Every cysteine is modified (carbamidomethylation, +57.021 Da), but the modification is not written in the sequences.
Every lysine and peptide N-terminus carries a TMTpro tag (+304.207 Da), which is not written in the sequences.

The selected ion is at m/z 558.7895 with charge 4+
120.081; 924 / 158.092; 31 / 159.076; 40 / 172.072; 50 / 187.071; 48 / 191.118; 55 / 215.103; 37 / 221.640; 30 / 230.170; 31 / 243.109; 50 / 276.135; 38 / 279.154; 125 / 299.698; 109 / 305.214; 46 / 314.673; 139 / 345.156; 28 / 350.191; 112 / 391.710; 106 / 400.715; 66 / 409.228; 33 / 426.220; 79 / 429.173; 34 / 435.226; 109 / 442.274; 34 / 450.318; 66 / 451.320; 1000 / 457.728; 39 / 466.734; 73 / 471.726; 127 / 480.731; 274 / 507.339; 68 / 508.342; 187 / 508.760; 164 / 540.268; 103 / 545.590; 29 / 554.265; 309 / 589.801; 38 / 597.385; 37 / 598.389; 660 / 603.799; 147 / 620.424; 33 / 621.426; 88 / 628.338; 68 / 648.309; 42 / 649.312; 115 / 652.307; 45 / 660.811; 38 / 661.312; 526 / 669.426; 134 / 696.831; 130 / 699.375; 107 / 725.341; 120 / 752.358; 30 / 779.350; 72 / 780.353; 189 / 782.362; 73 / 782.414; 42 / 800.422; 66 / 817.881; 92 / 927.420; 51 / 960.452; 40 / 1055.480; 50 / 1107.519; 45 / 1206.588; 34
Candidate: HDAATCFVDAGNAFK
Confidence: almost certain
Modifications: only the fixed ones
Molecular formula: C86[13C]14H152N22[15N]4O29S
Theoretical neutral mass: 2231.1290 Da
Precursor mass error: -0.1 ppm
Explained intensity: 75%
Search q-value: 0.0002
Organism: Mus musculus
Measured neutral mass: 2231.129 Da
Order not shown by the fragments: none
Explained peaks:
120.081; 924 (immonium F) / 158.092; 31 (?) / 159.076; 40 (int. DA-CO) / 172.072; 50 (int. GN) / 187.071; 48 (int. DA) / 191.118; 55 (?) / 215.103; 37 (int. VD) / 221.640; 30 (b1²⁺) / 230.170; 31 (?) / 243.109; 50 (int. AGN) / 276.135; 38 (?) / 279.154; 125 (b2²⁺) / 299.698; 109 (y2²⁺) / 305.214; 46 (tag ion) / 314.673; 139 (b3²⁺) / 345.156; 28 (?) / 350.191; 112 (b4²⁺) / 391.710; 106 (b5-H2O²⁺) / 400.715; 66 (b5²⁺) / 409.228; 33 (?) / 426.220; 79 (?) / 429.173; 34 (?) / 435.226; 109 (?) / 442.274; 34 (b1) / 450.318; 66 (?) / 451.320; 1000 (y1) / 457.728; 39 (?) / 466.734; 73 (?) / 471.726; 127 (b6-H2O²⁺) / 480.731; 274 (b6²⁺) / 507.339; 68 (?) / 508.342; 187 (?) / 508.760; 164 (?) / 540.268; 103 (?) / 545.590; 29 (?) / 554.265; 309 (b7²⁺) / 589.801; 38 (?) / 597.385; 37 (?) / 598.389; 660 (y2) / 603.799; 147 (b8²⁺) / 620.424; 33 (?) / 621.426; 88 (?) / 628.338; 68 (b3) / 648.309; 42 (?) / 649.312; 115 (?) / 652.307; 45 (b9-H2O²⁺) / 660.811; 38 (?) / 661.312; 526 (b9²⁺) / 669.426; 134 (y3) / 696.831; 130 (b10²⁺) / 699.375; 107 (b4) / 725.341; 120 (b11²⁺) / 752.358; 30 (?) / 779.350; 72 (?) / 780.353; 189 (?) / 782.362; 73 (b12²⁺) / 782.414; 42 (b5-H2O) / 800.422; 66 (b5) / 817.881; 92 (b13²⁺) / 927.420; 51 (?) / 960.452; 40 (b6) / 1055.480; 50 (?) / 1107.519; 45 (b7) / 1206.588; 34 (b8)

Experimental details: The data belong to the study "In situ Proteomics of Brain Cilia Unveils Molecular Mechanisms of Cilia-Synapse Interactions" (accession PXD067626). Source species: Mus musculus. Streptavidin bead enrichment of biotinylated proteins, on-bead trypsin digestion, TMTpro labelling, pooling, high-pH reversed-phase fractionation (6 or 12 fractions); nanoLC on Accucore C18 with FAIMS on Orbitrap Exploris 480 or Ascend, HCD MS2. Recorded for this sample: extract: streptavidin-enriched biotinylated proteins; fraction: fraction 6. Digestion protease: trypsin. Fragmentation method: HCD.